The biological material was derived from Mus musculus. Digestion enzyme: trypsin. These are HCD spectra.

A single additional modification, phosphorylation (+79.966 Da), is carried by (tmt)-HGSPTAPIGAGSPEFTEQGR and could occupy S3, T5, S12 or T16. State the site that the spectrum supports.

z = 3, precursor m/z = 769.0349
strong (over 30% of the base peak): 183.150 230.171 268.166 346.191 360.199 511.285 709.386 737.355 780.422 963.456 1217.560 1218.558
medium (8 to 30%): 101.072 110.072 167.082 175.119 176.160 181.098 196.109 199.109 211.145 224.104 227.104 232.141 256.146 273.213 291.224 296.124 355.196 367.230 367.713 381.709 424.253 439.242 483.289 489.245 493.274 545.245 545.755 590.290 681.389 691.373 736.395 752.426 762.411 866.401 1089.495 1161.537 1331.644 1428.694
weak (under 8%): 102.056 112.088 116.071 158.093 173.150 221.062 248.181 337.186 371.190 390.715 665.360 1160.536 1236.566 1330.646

Localization to S12 is in line with y5 at 590.290, y6 at 737.355 and y8 at 963.456; localization to T16 is not. Localization to S12 is in line with b5++ at 355.196, b5 at 709.386 and b6 at 780.422; localization to T5 is not. The site that agrees with b3 at 511.285, b5 at 709.386 and b6 at 780.422 is S12 and not S3. The modification resides on S12; written in full, (tmt)-HGSPTAPIGAGS(ph)PEFTEQGR.

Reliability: 99%
Peak assignments: immonium Q 101.072, immonium E 102.056, immonium H 110.072, immonium R-NH3 112.088, y1-NH3 158.093, y1 175.119, PT-H2O internal 181.098, PI-CO internal 183.150, PT internal 199.109, PI internal 211.145, PE internal 227.104, tag ion 230.171, y2 232.141, b3++ 256.146, PIG internal 268.166, b5-H2O++ 346.191, b5++ 355.196, y3 360.199, b1 367.230, b6-H2O++ 381.709, b6++ 390.715, b2 424.253, b7++ 439.242, a3 483.289, y4 489.245, b3-H2O 493.274, b3 511.285, y5 590.290, a5 681.389, b5-H2O 691.373, b5 709.386, y6 737.355, a6 752.426, b6-H2O 762.411, b6 780.422, y7 866.401, y8 963.456, y10-H3PO4 1089.495, y11-H3PO4 1160.536, y12-H3PO4 1217.560, y12-H3PO4 isotope 1218.558, y13-H3PO4 1330.646